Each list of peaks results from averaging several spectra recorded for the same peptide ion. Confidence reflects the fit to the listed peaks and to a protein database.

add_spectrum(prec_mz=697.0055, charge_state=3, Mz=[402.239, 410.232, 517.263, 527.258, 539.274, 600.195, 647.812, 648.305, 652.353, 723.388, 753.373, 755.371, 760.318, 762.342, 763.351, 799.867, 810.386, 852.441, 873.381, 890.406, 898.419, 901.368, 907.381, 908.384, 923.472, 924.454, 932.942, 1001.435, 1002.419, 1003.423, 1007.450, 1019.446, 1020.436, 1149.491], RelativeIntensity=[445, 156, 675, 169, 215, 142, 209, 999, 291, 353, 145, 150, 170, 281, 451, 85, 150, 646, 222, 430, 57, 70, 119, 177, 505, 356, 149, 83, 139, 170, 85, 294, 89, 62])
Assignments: 402.24 [y4] | 517.26 [y5 +D] | 648.31 [y6 +M] | 762.34 [y7 +N] | 890.41 [y8 +Q] | 1019.45 [y9 +E] | 410.23 [b5] | 652.35 [b7 +LE] | 723.39 [b8 +A] | 852.44 [b9 +E] | 923.47 [b10 +A] | 873.38 [y8-NH3] | 1001.44 [y9-H2O] | 1002.42 [y9-NH3] | 1149.49 [y10-NH3] | 1003.42 [y9-NH3 isotope] | 1020.44 [y9 isotope]
Peptide: IGPAALEAEAFEQNMDAVGR, 99%
Modifications: none
Elemental formula: C89H141N25O31S
Monoisotopic mass: 2087.9946 Da
Bond coverage: 11 of 19
Order taken from the database: I1-A5, L6-E7, A17-R20

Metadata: organism=Zea mays. Fragmentation: CID.